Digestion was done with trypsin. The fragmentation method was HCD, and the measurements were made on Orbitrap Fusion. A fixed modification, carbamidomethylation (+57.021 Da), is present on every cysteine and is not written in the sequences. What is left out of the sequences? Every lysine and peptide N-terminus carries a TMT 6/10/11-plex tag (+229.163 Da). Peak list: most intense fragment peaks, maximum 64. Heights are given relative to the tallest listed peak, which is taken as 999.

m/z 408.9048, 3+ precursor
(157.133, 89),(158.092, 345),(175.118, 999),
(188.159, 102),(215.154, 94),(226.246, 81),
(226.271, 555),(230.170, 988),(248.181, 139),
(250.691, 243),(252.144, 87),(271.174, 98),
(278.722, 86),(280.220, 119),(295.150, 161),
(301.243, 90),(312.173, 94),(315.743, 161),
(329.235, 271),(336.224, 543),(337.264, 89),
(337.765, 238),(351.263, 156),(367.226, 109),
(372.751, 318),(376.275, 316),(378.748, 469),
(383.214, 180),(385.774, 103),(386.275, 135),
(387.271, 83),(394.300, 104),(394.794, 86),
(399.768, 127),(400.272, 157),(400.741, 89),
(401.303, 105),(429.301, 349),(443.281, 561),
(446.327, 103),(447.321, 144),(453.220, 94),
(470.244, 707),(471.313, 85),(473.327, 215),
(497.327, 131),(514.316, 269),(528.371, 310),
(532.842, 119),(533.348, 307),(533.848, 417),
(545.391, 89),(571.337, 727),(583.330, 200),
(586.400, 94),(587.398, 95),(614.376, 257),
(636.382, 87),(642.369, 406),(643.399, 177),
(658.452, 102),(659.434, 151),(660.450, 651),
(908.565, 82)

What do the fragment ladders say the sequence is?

Converting the precursor at m/z 408.9048 (3+) to neutral mass gives 1223.693 Da.

The y series goes from the C-terminus, and its starting value is water plus a proton (19.018):
y1 175.118: +156.100 = R
y2 312.173: +137.055 = H
y3 383.214: +71.041 = A
y4 470.244: +87.030 = S
y5 583.330: +113.086 = L/I
From the last y ion to the intact peptide (MH+): 641.37 = residues not identified by this step

Starting from a proton (1.007), the b series reads from the N-terminus:
b1 329.235: +328.228 = V with the terminal +229.16
b2 443.281: +114.046 = N
b3 514.316: +71.035 = A
b4 571.337: +57.021 = G
b5 642.369: +71.032 = A

The peptide assignment is VNAGALSAHR, for which the calculated mass is 1223.694 Da. These steps cannot tell L from I.

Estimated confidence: very high
Peak assignments:
175.12,y1
312.17,y2
383.21,y3
470.24,y4
583.33,y5
329.24,b1
443.28,b2
514.32,b3
571.34,b4
642.37,b5
158.09,y1-NH3
295.15,y2-NH3
453.22,y4-NH3
301.24,a1
614.38,a5
230.17,cleaved tag